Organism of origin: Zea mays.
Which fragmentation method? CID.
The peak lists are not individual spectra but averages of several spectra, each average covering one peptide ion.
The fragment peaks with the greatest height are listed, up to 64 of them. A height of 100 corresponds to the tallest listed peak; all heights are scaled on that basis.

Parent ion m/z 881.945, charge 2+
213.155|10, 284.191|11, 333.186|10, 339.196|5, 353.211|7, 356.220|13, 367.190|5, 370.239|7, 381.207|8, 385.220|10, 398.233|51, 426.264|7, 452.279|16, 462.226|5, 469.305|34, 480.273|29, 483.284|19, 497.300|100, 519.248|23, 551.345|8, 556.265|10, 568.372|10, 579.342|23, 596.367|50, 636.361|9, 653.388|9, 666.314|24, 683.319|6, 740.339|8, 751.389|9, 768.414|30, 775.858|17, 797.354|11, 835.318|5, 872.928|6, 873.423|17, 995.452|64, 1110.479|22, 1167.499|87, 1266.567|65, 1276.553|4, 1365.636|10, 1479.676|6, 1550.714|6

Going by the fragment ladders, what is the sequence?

The neutral mass is 1761.875 Da for the 2+ precursor at m/z 881.945.

In the y series, reading runs from the C-terminus and begins at water plus a proton (19.018):
y2 333.186: +314.168 = a gap (could be K + W, in either order)
y3 462.226: +129.040 = E
y4 519.248: +57.022 = G
y5 666.314: +147.066 = F
y6 797.354: +131.040 = M
y8 995.452: +198.098 = a gap (could be P + T, in either order)
y9 1110.479: +115.027 = D
y10 1167.499: +57.020 = G
y11 1266.567: +99.068 = V
y12 1365.636: +99.069 = V
y13 1479.676: +114.040 = N
y14 1550.714: +71.038 = A
Step from the last y ion to MH+: 212.17 = a gap (could be L/I + V, in either order)

b ladder (N-terminus first), start = proton (1.007):
b2 213.155: +212.148 = a gap (could be L/I + V, in either order)
b3 284.191: +71.036 = A
b4 398.233: +114.042 = N
b5 497.300: +99.067 = V
b6 596.367: +99.067 = V
b7 653.388: +57.021 = G
b8 768.414: +115.026 = D

Result: [gap 212.148]ANVVGD[gap 198.098]MFGE[gap 314.168], incomplete where a mass is shown.

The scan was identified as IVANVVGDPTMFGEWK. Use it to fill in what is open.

212.148 = IV (calculated 212.152)
198.098 = PT (calculated 198.100)
314.168 = WK (calculated 314.174)
Its calculated mass is 1761.876 Da, and the precursor gives 1761.875.

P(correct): 99%
Fragment ions:
- 213.16: b(2)
- 284.19: b(3)
- 333.19: y(2)
- 370.24: a(4)
- 381.21: b(4)-NH3
- 398.23: b(4)
- 462.23: y(3)
- 469.31: a(5)
- 480.27: b(5)-NH3
- 497.30: b(5)
- 519.25: y(4)
- 568.37: a(6)
- 579.34: b(6)-NH3
- 596.37: b(6)
- 636.36: b(7)-NH3
- 653.39: b(7)
- 666.31: y(5)
- 683.32: y(12)++
- 740.34: y(13)++
- 751.39: b(8)-NH3
- 768.41: b(8)
- 775.86: y(14)++
- 797.35: y(6)
- 872.93: precursor-H2O++
- 873.42: precursor-NH3++
- 995.45: y(8)
- 1110.48: y(9)
- 1167.50: y(10)
- 1266.57: y(11)
- 1365.64: y(12)
- 1479.68: y(13)
- 1550.71: y(14)